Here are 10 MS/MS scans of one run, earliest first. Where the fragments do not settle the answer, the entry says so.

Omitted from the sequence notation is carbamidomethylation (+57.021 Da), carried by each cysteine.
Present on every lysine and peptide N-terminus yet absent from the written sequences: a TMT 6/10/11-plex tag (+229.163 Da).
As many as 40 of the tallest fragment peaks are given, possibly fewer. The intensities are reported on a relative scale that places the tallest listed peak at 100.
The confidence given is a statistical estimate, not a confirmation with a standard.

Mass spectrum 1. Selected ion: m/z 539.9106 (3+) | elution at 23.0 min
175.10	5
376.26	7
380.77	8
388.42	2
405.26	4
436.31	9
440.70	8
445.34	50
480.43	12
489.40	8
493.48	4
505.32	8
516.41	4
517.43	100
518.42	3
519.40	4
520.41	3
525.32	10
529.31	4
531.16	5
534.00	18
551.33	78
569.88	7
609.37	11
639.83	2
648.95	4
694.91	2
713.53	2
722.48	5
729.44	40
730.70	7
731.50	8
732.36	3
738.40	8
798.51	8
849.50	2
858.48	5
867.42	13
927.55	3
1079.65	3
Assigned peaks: 175.10 y1; 480.43 y4; 609.37 y5; 738.40 y6; 445.34 y7++; 551.33 y9++; 388.42 b2; 517.43 b3; 729.44 b5; 440.70 b6++; 505.32 b7++; 569.88 b8++; 648.95 b10++; 722.48 b11++; 405.26 y3-H2O; 436.31 y7-H2O++; 639.83 b10-H2O++; 713.53 b11-H2O++; 489.40 a3; 534.00 parent-H2O+++; 518.42 b3 iso1
Peptide call: TGEPDEEEGTFR plus a sodium ion in place of a proton (+21.982 Da), site not determined 0.90

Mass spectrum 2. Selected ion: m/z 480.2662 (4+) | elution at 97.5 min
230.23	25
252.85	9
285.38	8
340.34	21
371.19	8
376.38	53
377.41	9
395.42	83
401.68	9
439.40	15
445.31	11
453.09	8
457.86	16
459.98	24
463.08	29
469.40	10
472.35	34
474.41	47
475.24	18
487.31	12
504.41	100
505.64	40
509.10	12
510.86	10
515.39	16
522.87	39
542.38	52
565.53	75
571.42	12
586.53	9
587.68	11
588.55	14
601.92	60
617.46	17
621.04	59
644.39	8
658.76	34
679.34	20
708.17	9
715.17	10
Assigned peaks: 376.38 y1; 504.41 y2; 252.85 y2++; 510.86 y6++; 617.46 y8++; 445.31 y9+++; 601.92 b8++; 658.76 b9++; 708.17 b10++; 487.31 y2-NH3; 377.41 y1 iso1
Peptide call: DLQVNVEHLVQK and a calcium ion in place of two protons (+37.947 Da), position not fixed by the fragments 0.90

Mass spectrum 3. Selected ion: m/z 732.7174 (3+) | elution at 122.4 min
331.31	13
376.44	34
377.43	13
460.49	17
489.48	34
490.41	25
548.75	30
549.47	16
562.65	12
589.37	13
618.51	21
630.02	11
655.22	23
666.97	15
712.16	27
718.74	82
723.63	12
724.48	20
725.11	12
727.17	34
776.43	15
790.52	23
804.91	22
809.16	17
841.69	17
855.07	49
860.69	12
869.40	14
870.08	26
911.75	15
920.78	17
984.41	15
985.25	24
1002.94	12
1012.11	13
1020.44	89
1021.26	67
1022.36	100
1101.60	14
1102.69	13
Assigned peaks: 376.44 y1; 489.48 y2; 911.75 y6; 548.75 y8++; 804.91 y12++; 869.40 y13++; 331.31 b1; 460.49 b2; 589.37 b3; 1101.60 b7; 618.51 a4; 727.17 parent-H2O+++
Peptide call: TEEGYYEAITAVELK + a sodium ion in place of a proton (+21.982 Da) (site open) 0.90

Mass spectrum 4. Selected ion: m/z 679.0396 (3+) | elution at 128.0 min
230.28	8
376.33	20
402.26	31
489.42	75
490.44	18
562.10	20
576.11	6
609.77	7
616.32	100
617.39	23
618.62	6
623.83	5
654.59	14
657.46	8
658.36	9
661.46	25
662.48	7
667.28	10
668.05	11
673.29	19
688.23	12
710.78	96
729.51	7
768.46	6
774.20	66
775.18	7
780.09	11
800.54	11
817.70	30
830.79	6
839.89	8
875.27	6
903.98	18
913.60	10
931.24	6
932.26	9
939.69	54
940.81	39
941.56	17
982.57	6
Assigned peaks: 376.33 y1; 489.42 y2; 661.46 y4; 562.10 y8++; 710.78 y11++; 817.70 y13++; 875.27 y14++; 402.26 b2; 616.32 b4; 729.51 b5; 800.54 b6; 913.60 b7; 688.23 b11++; 774.20 b13++; 673.29 parent-H2O+++; 490.44 y2 iso1; 617.39 b4 iso1; 662.48 y4 iso1
Peptide call: GDVDLALPNVEGDLK, carrying a sodium ion in place of a proton (+21.982 Da) at an undetermined site 0.90

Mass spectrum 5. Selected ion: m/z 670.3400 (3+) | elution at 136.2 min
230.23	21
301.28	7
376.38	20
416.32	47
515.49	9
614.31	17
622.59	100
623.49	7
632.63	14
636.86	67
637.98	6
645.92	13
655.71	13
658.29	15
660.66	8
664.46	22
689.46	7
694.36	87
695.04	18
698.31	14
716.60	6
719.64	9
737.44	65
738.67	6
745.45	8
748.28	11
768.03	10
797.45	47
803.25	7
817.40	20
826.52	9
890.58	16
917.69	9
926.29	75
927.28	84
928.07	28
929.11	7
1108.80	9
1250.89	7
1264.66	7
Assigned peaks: 376.38 y1; 622.59 y3; 737.44 y4; 1264.66 y9; 698.31 y10++; 748.28 y11++; 797.45 y12++; 301.28 b1; 416.32 b2; 614.31 b4; 745.45 b5; 636.86 b10++; 694.36 b11++; 768.03 b12++; 817.40 b13++; 719.64 y4-H2O; 689.46 y10-H2O++; 664.46 parent-H2O+++; 623.49 y3 iso1
Peptide call: ADVVMSMATDDFVK plus a sodium ion in place of a proton (+21.982 Da), site not determined 0.90

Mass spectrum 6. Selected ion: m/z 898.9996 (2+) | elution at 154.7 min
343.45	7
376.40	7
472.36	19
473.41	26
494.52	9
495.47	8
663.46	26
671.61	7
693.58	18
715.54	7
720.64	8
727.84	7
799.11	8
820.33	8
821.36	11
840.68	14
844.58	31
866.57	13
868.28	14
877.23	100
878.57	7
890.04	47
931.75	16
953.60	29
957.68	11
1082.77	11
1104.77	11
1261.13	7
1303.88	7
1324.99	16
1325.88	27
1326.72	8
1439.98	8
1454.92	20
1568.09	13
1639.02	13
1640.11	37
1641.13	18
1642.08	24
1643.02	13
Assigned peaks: no assignments
Peptide call: no reliable match

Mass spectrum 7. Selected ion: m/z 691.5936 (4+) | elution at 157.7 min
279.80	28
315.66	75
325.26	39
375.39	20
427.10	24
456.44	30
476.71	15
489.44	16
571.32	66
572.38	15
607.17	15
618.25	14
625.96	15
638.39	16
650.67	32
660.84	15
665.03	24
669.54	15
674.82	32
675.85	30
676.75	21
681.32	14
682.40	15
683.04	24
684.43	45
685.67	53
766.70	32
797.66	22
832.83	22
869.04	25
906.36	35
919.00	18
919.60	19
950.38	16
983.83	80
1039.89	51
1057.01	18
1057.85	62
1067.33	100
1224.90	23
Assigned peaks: 456.44 y4; 571.32 y5; 684.43 y6; 797.66 y7; 1067.33 y19++; 315.66 b3++; 766.70 b11++; 919.00 b14++; 983.83 b15++; 1039.89 b16++; 665.03 y12-H2O++; 572.38 y5 iso1
Peptide call: REDPTFQALEDFGTELIDSGHR isolated at M+1 0.90

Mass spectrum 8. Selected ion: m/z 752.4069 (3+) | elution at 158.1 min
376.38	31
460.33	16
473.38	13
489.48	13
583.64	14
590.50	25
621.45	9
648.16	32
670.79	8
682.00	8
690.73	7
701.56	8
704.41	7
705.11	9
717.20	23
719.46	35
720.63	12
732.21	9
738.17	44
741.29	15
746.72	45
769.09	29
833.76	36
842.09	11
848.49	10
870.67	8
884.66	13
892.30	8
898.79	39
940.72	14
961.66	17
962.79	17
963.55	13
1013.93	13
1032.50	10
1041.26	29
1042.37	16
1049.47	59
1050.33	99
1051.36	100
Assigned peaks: 376.38 y1; 489.48 y2; 590.50 y3; 719.46 y4; 848.49 y5; 961.66 y6; 670.79 y9++; 842.09 y12++; 898.79 y13++; 460.33 b2; 648.16 b9++; 704.41 b10++; 769.09 b11++; 833.76 b12++; 940.72 b14++; 701.56 y4-H2O; 746.72 parent-H2O+++; 720.63 y4 iso1
Peptide call: TELNQTVQELEETLK with a sodium ion in place of a proton (+21.982 Da) (unlocalised) 0.90

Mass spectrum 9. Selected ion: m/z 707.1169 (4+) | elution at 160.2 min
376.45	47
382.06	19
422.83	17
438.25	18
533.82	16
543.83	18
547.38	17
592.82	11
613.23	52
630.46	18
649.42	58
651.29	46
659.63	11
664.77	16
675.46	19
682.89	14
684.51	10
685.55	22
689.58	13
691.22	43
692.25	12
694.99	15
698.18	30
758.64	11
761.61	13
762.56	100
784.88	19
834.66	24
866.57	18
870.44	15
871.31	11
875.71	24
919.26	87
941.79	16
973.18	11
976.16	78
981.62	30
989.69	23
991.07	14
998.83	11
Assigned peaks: 376.45 y1; 870.44 y14++; 919.26 y15++; 976.16 y16++; 649.42 b4; 762.56 b5; 875.71 b6; 989.69 b7
Peptide call: NFSAIINPPQACILAIGASEDK with a calcium ion in place of two protons (+37.947 Da) (unlocalised) 0.40

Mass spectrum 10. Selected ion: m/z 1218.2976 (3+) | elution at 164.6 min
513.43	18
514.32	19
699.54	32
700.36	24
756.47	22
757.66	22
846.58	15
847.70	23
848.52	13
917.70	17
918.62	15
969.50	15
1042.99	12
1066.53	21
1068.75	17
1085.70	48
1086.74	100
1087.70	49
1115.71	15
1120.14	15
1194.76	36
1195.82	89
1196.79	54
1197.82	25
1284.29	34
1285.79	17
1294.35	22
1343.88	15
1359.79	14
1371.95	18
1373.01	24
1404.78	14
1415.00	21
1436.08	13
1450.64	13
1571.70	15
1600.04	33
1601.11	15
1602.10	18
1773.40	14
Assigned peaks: 513.43 y5; 699.54 y6; 846.58 y7; 917.70 y8; 1085.70 y10; 756.47 b5; 1194.76 b10; 1068.75 y10-NH3
Peptide call: LPGCVPAAAQPGSYPALSAQAAQEPAAFWGPLAR isolated at M+3 0.90

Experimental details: The sample is from Mus musculus. Experimental condition: strain: Diversity Outbred; material: heart; mixed in run: 10 mice of ages 6, 12 and 18 months, both sexes. Proteolysis was carried out with trypsin. Mass spectrometer Orbitrap Fusion, fragmentation CID. Expect fragment mass errors of up to 0.5 m/z.